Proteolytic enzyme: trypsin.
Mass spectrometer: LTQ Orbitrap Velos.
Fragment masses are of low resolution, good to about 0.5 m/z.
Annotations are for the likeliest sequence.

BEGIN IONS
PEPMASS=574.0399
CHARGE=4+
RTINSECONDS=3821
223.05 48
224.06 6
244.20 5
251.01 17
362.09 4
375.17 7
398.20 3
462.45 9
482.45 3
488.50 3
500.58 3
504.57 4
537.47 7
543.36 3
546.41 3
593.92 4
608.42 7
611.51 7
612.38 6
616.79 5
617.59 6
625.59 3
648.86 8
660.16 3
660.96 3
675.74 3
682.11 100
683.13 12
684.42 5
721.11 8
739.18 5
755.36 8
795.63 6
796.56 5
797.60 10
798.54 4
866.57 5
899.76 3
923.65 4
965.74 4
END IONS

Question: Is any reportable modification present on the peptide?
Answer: Reportable modification: yes; oxidation on M4.

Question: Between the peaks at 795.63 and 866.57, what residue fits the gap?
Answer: They sit 70.94 apart, and that matches alanine (A) (residue mass 71.04).

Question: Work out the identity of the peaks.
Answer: y4 = 482.45; y5 +E = 611.51; y7 +IA = 795.63; y8 +A = 866.57; y14++ = 721.11; y18+++ = 648.86; y19+++ +V = 682.11; b2 +SY = 251.01; b15-H2O++ = 797.60; a2 = 223.05

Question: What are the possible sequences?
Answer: SYVM[+15.9949]DIKDSTEAAAIAEHVVK
Est. probability: 0.99
Also possible: none in contention